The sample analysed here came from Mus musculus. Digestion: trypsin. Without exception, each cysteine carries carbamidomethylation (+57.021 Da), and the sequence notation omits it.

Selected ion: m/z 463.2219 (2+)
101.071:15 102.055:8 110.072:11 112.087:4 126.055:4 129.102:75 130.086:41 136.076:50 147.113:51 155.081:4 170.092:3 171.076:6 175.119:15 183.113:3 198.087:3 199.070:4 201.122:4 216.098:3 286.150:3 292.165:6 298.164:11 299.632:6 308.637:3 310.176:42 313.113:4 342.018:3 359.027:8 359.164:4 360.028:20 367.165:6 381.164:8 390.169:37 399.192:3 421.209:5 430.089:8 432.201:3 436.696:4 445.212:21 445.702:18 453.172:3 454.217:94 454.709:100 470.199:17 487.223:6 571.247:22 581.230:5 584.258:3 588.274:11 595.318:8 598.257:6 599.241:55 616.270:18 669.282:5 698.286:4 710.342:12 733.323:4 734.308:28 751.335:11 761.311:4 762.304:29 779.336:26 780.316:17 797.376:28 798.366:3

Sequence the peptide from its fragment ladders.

The precursor ion (m/z 463.2219, charge 2+) has a neutral mass of 924.429 Da.

y ions: C-terminus first, starting mass water plus a proton (19.018):
y1 147.113: +128.095 = K
y2 310.176: +163.063 = Y
y4 595.318: +285.142 = a gap, perhaps E + R, or V + W
y5 710.342: +115.024 = D
y6 797.376: +87.034 = S
Gap from the last y ion to MH+: 128.06 = Q

Reading the b ions from the N-terminus, with a proton (1.007) as the start:
b2 216.098: +215.091 = a gap, perhaps N + T, or Q + S
b4 487.223: +271.125 = a gap, perhaps D + R
b5 616.270: +129.047 = E
b6 779.336: +163.066 = Y
Delta mass, final b ion to full peptide (MH+ minus water): 128.09 = K

Between the cleavages of b 487.223 and y 595.318, by the precursor mass: 156.10 = R

The spectrum matches QSDREYK, whose calculated mass is 924.430 Da.

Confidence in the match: 0.99
Annotation: 147.113 y1 +K, 310.176 y2 +Y, 595.318 y4 +RE, 298.164 y4++, 710.342 y5 +D, 797.376 y6 +S, 399.192 y6++, 216.098 b2 +QS, 487.223 b4 +DR, 616.270 b5 +E, 308.637 b5++, 779.336 b6 +Y, 390.169 b6++, 129.102 y1-H2O, 130.086 y1-NH3, 292.165 y2-H2O, 421.209 y3-H2O, 198.087 b2-H2O, 199.070 b2-NH3, 313.113 b3-H2O, 470.199 b4-NH3, 598.257 b5-H2O, 599.241 b5-NH3, 299.632 b5-H2O++, 762.304 b6-NH3, 381.164 b6-H2O++, 101.071 a1, 588.274 a5, 751.335 a6, 454.217 p-H2O++, 454.709 p-NH3++, 286.150 internal RE, 102.055 Imm-E, 112.087 Imm-R-NH3, 136.076 Imm-Y